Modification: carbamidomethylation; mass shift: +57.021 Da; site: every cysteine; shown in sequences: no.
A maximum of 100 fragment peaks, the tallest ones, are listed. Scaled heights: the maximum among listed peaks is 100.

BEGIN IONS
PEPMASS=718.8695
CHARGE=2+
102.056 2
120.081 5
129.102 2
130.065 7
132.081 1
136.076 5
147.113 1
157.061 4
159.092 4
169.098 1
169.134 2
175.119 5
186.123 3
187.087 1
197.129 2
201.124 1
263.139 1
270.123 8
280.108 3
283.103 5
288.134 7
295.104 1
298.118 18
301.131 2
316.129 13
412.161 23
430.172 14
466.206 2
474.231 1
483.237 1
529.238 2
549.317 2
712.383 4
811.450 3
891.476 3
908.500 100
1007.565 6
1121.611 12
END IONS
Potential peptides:
  EWNVPVYNFLR: secure, 99%
Mass error: -0.3 ppm
Bonds covered: 7 of 10
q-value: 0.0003
Species: Sordaria macrospora
Precursor neutral mass: 1435.724 Da
Fragment ions: 908.500 = y7, 412.161 = b3-H2O, 298.118 = b2-H2O, 430.172 = b3, 316.129 = b2, 1121.611 = y9, 288.134 = a2, 1007.565 = y8, 175.119 = y1, 136.076 = immonium Y, 120.081 = immonium F, 712.383 = y5, 159.092 = immonium W, 891.476 = y7-NH3, 811.450 = y6, 301.131 = int(WN), 529.238 = b4, 169.134 = int(VP-CO), 549.317 = y4, 102.056 = a1, 197.129 = int(VP), 474.231 = int(PVYN), 263.139 = int(VY)

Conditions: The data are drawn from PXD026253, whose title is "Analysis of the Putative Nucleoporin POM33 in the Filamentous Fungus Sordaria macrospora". The sample is from Sordaria macrospora. Experimental condition: material: mycelium; medium: biomalt maize medium (BMM), liquid; time: 3 days growth; extract: anti-TagRFP-T pulldown, in-gel tryptic digest. Enzyme used for proteolysis: trypsin. Mass spectrometer: Q Exactive HF. The peak lists were processed by MaxQuant, which moves fragments of known charge to their 1+ m/z.